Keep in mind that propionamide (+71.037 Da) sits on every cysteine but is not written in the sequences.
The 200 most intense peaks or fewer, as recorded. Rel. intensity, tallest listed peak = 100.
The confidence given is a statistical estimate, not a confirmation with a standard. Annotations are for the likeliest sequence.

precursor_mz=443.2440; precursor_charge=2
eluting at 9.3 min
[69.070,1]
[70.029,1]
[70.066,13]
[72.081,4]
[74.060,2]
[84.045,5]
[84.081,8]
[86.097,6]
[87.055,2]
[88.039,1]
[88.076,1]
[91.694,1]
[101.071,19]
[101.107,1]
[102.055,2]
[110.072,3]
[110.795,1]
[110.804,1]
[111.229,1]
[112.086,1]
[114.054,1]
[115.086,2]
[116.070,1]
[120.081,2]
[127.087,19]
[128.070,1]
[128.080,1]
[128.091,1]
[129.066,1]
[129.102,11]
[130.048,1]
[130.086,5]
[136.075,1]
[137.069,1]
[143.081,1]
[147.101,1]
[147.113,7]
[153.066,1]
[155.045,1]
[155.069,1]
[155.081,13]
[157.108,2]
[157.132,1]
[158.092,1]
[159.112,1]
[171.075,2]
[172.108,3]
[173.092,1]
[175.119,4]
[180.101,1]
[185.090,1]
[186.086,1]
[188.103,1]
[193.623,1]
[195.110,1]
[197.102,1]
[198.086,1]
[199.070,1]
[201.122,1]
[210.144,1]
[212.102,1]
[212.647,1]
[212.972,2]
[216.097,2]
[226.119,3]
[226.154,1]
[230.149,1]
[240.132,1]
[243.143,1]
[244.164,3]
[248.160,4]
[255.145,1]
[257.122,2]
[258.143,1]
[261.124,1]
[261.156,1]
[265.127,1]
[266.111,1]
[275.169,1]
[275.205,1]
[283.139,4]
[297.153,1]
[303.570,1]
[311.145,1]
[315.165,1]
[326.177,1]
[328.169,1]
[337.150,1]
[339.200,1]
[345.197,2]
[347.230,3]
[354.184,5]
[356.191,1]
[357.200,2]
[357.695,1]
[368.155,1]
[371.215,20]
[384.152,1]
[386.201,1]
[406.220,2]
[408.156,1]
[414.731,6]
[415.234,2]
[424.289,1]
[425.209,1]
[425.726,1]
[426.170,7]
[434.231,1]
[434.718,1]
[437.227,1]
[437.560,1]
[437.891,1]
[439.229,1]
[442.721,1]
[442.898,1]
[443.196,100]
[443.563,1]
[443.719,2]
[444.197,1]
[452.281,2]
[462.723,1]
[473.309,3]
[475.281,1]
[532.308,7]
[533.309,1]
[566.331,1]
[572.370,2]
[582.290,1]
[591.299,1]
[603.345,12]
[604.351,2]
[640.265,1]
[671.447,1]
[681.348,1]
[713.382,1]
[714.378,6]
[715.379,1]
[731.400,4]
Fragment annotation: 147.113 = y1; 248.160 = y2; 347.230 = y3; 475.281 = y4; 532.308 = y5; 603.345 = y6; 731.400 = y7; 414.731 = y8^2; 155.081 = b2; 283.139 = b3; 129.102 = y1-H2O; 130.086 = y1-NH3; 230.149 = y2-H2O; 258.143 = y5-NH3^2; 714.378 = y7-NH3; 357.200 = y7-H2O^2; 357.695 = y7-NH3^2; 406.220 = y8-NH3^2; 137.069 = b2-H2O; 265.127 = b3-H2O; 266.111 = b3-NH3; 337.150 = b4-NH3; 127.087 = a2; 255.145 = a3; 434.231 = precursor-H2O^2; 129.066 = int(AG); 158.092 = int(GQ-CO); 186.086 = int(GQ); 201.122 = int(VT); 226.119 = int(PQ); 257.122 = int(QAG); 297.153 = int(PQA); 356.191 = int(AGQV); 386.201 = int(GQVT); 70.066 = Imm-P; 72.081 = Imm-V; 74.060 = Imm-T; 84.045 = Imm-Q-NH3; 84.081 = Imm-K-NH3; 101.071 = Imm-Q; 101.107 = Imm-K; 128.091 = a2 13C; 415.234 = y8^2 13C; 533.309 = y5 13C; 604.351 = y6 13C; 715.379 = y7-NH3 13C
Plausible peptides:
- GPQAGQVTK: almost certain, 99%
PTMs: none; Mass error: +2.1 ppm; Protein: Pre-B-cell leukemia transcription factor-interacting protein 1 (PBXIP1, A6QLY7); Organism: Bos taurus

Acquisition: organism=Bos taurus. Conditions of this sample: strain: German Holstein; material: kidney cortex and medulla; medium: total mixed ration, 15% crude protein. Proteolytic enzyme: trypsin. MS/MS acquired on Q Exactive HF.